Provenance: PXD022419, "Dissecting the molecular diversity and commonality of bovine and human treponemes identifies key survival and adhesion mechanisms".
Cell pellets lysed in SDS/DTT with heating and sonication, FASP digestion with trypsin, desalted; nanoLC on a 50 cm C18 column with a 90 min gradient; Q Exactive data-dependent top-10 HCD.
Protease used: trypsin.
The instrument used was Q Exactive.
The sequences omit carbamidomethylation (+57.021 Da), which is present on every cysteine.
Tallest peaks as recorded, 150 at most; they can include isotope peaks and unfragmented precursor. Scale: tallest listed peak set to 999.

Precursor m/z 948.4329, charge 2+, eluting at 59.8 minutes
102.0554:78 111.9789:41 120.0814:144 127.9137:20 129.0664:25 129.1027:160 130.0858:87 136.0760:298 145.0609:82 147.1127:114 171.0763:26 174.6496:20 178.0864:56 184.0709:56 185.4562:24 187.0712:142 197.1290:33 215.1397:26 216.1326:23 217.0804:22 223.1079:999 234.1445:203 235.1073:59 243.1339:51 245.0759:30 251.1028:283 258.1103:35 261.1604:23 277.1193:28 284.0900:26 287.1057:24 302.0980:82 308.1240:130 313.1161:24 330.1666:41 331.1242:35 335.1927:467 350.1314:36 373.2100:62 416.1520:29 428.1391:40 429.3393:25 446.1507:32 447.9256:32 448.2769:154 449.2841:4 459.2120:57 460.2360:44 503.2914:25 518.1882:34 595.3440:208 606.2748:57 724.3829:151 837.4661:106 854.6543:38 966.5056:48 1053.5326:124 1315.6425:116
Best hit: SYGSGEDFSELEFITSK
Confidence in the match: very high
Chemical formula: C84H122N18O32
Share of listed intensity explained: 85%
Backbone bonds with an ion: 12 of 16
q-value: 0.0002
Protein match: Hemin-binding protein B (hbpB, S5ZS42)
Protein positions: 272-288
Neutral mass: 1894.851 Da
Order taken from the database: S1-Y2, S4-E6, D7-F8
What each peak is:
102.0554 → imm E
120.0814 → imm F
129.1027 → y1-H2O
130.0858 → y1-NH3
136.0760 → imm Y
145.0609 → GS internal
147.1127 → y1
187.0712 → GE internal
197.1290 → IT-H2O internal
215.1397 → IT internal
216.1326 → y2-H2O
217.0804 → SE internal
223.1079 → a2
234.1445 → y2
235.1073 → FS internal
243.1339 → EL internal
245.0759 → ED internal
251.1028 → b2
261.1604 → FI internal
277.1193 → EF internal
284.0900 → GED-H2O internal
302.0980 → GED internal
308.1240 → b3
330.1666 → SEL internal
331.1242 → GSGE internal
335.1927 → y3
350.1314 → DFS internal
448.2769 → y4
449.2841 → y4 iso1
595.3440 → y5
724.3829 → y6
837.4661 → y7
966.5056 → y8
1053.5326 → y9
1315.6425 → y11